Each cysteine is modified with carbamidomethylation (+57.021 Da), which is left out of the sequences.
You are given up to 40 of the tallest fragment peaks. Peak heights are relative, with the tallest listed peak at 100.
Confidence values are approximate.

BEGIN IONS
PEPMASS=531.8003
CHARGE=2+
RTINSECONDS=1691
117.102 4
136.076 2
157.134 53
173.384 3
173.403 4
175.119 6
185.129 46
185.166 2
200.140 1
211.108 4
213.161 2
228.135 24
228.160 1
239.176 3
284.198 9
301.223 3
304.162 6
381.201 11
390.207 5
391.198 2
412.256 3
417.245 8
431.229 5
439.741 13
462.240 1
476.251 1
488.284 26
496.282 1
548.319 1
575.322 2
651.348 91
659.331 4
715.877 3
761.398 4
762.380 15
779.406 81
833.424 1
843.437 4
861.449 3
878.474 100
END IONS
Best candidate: AIVQYALER - 0.99
Precursor mass error: -0.8 ppm
Explained intensity: 93%
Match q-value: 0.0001
Protein: L-2,4-diaminobutyrate decarboxylase (ddc, A0A0D8FQK6)
Position in protein: 14-22
Residues whose order the peaks leave open: none
Peak annotations:
y1	175.119
y2	304.162
y3	417.245
y4	488.284
y5	651.348
y6	779.406
y6^2+	390.207
y7	878.474
y7^2+	439.741
y8^2+	496.282
b2	185.129
b3	284.198
b4	412.256
b5	575.322
y6-H2O	761.398
y6-NH3	762.380
y6-H2O^2+	381.201
y7-NH3	861.449
y7-NH3^2+	431.229
a2	157.134
IV-CO internal	185.166
VQ-CO internal	200.140
IV internal	213.161
VQ internal	228.135
VQY internal	391.198
QYAL internal	476.251
immonium Y	136.076

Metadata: The origin of the sample is Ferrimicrobium acidiphilum DSM 19497. Recorded for this sample: run type: fraction series; strain: DSM 19497; material: cells; fraction: basic reverse phase fraction 08. Enzymatic digestion was performed using trypsin. The instrument in this experiment was Orbitrap Fusion; ions were fragmented by HCD.